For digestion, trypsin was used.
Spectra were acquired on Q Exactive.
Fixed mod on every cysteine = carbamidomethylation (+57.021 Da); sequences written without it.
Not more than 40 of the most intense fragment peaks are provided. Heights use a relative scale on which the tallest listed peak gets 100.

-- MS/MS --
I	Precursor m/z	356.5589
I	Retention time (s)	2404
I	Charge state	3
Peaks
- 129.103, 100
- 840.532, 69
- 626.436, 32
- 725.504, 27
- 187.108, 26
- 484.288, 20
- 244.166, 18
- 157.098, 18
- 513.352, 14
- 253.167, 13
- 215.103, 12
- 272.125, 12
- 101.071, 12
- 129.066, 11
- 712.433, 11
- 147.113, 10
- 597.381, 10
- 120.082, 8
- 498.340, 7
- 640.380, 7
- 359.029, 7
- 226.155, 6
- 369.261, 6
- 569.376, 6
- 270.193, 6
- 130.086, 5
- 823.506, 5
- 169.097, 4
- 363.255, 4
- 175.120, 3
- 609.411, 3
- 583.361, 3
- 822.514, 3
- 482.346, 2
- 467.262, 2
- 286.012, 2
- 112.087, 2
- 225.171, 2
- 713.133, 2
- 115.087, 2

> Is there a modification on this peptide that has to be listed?
No, none to report.

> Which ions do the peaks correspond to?
147.113 -> y1 | 244.166 -> y2 | 513.352 -> y4 | 626.436 -> y5 | 725.504 -> y6 | 363.255 -> y6^2 | 840.532 -> y7 | 129.066 -> b2 | 129.103 -> y1-18 | 130.086 -> y1-17 | 226.155 -> y2-18 | 609.411 -> y5-17 | 822.514 -> y7-18 | 823.506 -> y7-17 | 101.071 -> a2 | 157.098 -> int(GV) | 187.108 -> int(VD-28) | 215.103 -> int(VD) | 270.193 -> int(IR) | 272.125 -> int(GVD) | 369.261 -> int(VIR) | 482.346 -> int(VIRL) | 484.288 -> int(DVIR) | 112.087 -> immonium R-17

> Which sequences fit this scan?
AGVDVIRLPK
Assignment confidence: near certain, 99%
Competing matches: none found

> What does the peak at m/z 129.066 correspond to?
Ion b2 is the peak at m/z 129.066: the first 2 residues (AG), charge 1+.

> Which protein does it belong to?
Citrate lyase subunit beta (citE, A0A0B7GXI8, Treponema phagedenis), residues 89 to 98.

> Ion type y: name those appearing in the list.
y1, y2, y4, y5, y6 and y7.